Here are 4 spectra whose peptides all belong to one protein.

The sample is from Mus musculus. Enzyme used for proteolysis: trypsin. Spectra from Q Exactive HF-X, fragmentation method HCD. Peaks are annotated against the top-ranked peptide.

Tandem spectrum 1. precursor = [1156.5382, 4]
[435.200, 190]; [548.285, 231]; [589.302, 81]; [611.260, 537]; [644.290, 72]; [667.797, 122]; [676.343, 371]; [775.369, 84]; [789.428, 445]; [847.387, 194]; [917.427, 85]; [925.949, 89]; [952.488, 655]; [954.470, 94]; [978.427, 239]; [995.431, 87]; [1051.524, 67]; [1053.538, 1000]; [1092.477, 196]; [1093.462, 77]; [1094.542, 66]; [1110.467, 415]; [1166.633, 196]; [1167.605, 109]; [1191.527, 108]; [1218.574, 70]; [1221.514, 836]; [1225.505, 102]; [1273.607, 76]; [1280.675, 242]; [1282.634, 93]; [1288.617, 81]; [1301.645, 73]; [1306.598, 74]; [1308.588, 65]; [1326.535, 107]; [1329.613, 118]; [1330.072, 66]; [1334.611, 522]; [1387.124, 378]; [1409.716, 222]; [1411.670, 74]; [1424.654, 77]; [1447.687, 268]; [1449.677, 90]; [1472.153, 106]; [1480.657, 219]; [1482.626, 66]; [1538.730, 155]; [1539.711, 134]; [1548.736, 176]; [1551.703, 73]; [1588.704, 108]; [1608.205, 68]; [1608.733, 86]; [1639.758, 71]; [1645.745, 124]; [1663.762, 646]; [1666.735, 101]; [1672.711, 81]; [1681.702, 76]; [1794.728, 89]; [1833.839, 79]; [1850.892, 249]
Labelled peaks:
y3 +MER 435.20
y4 +L 548.29
y5 +Q 676.34
y6 +L 789.43
y7 +Y 952.49
y8 +T 1053.54
y9 +L 1166.63
y10 +N 1280.68
y11 +E 1409.72
y12 +E 1538.73
y15 +PNT 1850.89
y15++ 925.95
y21++ 1273.61
y25++ 1480.66
y27++ +TD 1588.70
b5 589.30
b7 +EE 847.39
b8 +M 978.43
b9 +N 1092.48
b10 +E 1221.51
b10++ 611.26
b11 +I 1334.61
b11++ 667.80
b12 +L 1447.69
b13 +T 1548.74
b14 +D 1663.76
b23++ 1329.61
b24++ +D 1387.12
b26+++ +PN 995.43
y15-NH3 1833.84
y15-NH3++ 917.43
y25-NH3++ 1472.15
b14-H2O 1645.75
a11 1306.60
internal-PSDDTK 644.29
Rank 1: RGLFDEEMNEILTDPSDDTKGFFDPNTEENLTYLQLMER (99%)

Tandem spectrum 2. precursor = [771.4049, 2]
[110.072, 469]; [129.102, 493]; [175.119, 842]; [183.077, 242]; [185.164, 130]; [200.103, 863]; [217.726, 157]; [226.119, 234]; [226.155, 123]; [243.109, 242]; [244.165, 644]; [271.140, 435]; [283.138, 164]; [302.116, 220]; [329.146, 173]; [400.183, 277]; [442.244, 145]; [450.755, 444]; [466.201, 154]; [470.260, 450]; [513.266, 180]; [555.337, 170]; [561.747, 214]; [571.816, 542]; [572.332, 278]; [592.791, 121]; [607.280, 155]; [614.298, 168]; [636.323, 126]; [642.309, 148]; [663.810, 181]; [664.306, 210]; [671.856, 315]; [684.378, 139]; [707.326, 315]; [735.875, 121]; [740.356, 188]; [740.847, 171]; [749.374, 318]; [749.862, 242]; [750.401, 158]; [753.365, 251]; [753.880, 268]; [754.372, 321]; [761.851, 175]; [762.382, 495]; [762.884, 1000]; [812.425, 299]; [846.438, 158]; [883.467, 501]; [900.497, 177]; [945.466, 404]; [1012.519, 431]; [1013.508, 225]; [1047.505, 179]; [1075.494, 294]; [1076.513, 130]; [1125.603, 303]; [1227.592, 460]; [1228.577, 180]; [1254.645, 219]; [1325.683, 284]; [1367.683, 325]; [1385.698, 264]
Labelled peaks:
y1 +R 175.12
y7 900.50
y7++ 450.76
y9++ +LE 571.82
y11++ +AE 671.86
b2 +AQ 200.10
b3 +A 271.14
b4 +E 400.18
b5 +L 513.27
b6 +E 642.31
b12 1367.68
y4-NH3 555.34
y5-NH3 684.38
y7-NH3 883.47
y8-NH3 1012.52
y9-NH3 1125.60
y10-NH3 1254.65
y11-NH3 1325.68
b2-NH3 183.08
p-NH3++ 762.88
internal-QAE 329.15
Rank 1: AQAELEAQELQRR (99%)

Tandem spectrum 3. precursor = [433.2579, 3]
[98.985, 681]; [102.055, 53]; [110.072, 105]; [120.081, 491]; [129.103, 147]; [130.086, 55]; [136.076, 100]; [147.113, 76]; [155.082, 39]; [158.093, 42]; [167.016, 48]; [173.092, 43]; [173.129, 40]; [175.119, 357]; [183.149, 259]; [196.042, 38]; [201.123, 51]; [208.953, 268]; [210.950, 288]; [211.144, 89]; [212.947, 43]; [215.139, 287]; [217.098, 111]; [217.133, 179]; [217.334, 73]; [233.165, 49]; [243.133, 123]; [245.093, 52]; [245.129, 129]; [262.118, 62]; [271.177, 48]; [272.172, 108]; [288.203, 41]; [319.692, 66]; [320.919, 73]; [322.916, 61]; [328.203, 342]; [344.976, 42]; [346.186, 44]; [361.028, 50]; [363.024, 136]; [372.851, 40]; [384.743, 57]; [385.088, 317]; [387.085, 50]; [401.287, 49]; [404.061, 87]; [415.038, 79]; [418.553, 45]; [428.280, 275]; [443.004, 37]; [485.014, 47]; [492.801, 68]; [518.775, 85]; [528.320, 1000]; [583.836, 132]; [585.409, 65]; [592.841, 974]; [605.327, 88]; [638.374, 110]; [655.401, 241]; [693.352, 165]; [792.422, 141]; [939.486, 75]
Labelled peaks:
y1 +R 175.12
y2 +L 288.20
y3 +I 401.29
y5 +AL 585.41
y7++ +NR 428.28
y8++ +E 492.80
y9++ +A 528.32
y10++ +E 592.84
b2 +IE 243.13
y1-NH3 158.09
y2-NH3 271.18
y10-H2O++ 583.84
a2 215.14
imm(E) 102.06
Rank 1: IEAENRALILR (99%)

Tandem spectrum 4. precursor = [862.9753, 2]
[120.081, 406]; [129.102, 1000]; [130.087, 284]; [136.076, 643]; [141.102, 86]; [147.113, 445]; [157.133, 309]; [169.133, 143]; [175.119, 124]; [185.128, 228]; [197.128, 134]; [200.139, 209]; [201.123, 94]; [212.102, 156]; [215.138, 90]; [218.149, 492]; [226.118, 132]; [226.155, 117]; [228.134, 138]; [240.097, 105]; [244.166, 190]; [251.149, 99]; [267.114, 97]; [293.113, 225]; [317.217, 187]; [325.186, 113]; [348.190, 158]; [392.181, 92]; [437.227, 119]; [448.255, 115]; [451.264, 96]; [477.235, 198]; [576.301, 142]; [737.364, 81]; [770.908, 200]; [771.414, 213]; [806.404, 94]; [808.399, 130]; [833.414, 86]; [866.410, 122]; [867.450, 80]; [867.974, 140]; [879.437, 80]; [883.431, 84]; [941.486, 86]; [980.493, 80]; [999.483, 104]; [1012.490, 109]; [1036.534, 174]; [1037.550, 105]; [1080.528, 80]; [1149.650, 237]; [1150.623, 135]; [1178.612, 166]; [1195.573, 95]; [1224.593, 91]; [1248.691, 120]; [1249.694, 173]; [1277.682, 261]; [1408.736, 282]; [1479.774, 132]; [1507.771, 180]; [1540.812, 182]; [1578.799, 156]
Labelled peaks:
y1 +K 147.11
y2 +A 218.15
y3 +V 317.22
y4 +M 448.26
y10 1149.65
y11 +V 1248.69
y13 +YE 1540.81
y13++ 770.91
b2 +AI 185.13
b3 +Y 348.19
b4 +E 477.24
b5 +V 576.30
b10 1178.61
b11 +V 1277.68
b12 +M 1408.74
b13 +V 1507.77
y1-H2O 129.10
y1-NH3 130.09
y2-H2O 200.14
y2-NH3 201.12
a2 157.13
a10 1150.62
a11 1249.69
internal-YE 293.11
internal-YEV 392.18
imm(F) 120.08
imm(Y) 136.08
y13++ iso1 771.41
Rank 1: AIYEVLFREGVMVAK (99%)

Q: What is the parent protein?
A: Plectin (Plec, Q9QXS1).